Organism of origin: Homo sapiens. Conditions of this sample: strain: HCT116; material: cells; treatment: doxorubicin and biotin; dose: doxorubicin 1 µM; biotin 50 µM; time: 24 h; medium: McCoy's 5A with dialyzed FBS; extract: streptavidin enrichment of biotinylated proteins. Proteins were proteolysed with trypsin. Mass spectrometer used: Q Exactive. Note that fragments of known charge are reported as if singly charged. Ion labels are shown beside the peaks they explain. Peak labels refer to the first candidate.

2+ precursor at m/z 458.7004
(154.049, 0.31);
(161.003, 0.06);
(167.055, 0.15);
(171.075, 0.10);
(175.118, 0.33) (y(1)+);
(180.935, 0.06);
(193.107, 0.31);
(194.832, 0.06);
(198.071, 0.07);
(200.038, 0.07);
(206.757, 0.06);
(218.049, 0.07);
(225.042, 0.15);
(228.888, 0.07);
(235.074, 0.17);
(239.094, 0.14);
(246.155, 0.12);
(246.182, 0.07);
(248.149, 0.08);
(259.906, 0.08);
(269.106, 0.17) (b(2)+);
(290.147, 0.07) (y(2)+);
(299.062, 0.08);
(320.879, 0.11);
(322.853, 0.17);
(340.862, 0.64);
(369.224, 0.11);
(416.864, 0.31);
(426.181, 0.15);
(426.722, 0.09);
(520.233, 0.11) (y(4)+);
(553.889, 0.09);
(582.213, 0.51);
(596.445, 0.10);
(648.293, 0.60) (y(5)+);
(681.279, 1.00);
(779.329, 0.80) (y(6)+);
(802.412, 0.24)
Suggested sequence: HMQTEDR
Confidence: very high, 98%
Modified residues: none; Monoisotopic mass: 915.3869 Da; Intensity explained: 26%; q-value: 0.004; Protein: Splicing factor 3B subunit 1 (SF3B1, O75533); Location: 445-451; Species: Homo sapiens; Cleavage: one end was not made by the enzyme; Order not fixed by the main ion series: T4-E5